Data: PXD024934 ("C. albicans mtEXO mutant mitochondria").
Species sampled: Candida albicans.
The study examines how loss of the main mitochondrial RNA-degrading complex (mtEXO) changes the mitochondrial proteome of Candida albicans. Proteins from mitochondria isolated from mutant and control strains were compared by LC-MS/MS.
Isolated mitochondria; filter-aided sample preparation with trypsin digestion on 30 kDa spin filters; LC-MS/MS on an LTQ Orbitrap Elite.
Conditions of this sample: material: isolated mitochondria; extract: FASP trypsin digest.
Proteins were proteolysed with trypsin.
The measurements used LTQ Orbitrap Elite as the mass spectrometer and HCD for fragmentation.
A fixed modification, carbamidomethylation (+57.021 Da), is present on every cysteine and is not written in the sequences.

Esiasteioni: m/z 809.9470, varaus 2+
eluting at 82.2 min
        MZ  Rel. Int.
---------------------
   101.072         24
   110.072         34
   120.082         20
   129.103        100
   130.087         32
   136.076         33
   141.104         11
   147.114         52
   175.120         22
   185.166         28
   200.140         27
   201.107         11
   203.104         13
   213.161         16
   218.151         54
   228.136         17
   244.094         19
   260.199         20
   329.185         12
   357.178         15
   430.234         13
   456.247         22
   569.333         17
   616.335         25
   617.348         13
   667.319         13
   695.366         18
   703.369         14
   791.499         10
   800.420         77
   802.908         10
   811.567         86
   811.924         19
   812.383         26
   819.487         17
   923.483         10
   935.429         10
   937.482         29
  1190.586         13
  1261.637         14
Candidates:
  LVQDLLHPSPATEAK, 0.99
Modified residues: none; Chemical formula: C72H119N19O23; Calculated monoisotopic mass: 1617.8726 Da; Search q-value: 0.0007; Protein match: Small ribosomal subunit protein eS27 (RPS27, A0A1D8PTI7); Location: 3-17; Species: Candida albicans; Precursor neutral mass: 1617.879 Da; Cleavage: one end was not made by the enzyme
Labelled peaks:
| m/z | ion |
|---|---|
| 129.103 | y1-H2O |
| 800.420 | y8 |
| 218.151 | y2 |
| 147.114 | y1 |
| 110.072 | imm. H |
| 130.087 | y1-NH3 |
| 937.482 | y9 |
| 185.166 | a2 |
| 200.140 | y2-H2O |
| 616.335 | y6 |
| 101.072 | imm. Q |
| 456.247 | b4 |
| 244.094 | int. QD |
| 569.333 | b5 |
| 228.136 | int. VQ |
| 213.161 | b2 |
| 357.178 | int. QDL |
| 703.369 | y7 |
| 430.234 | y4-H2O |
| 329.185 | y3-H2O |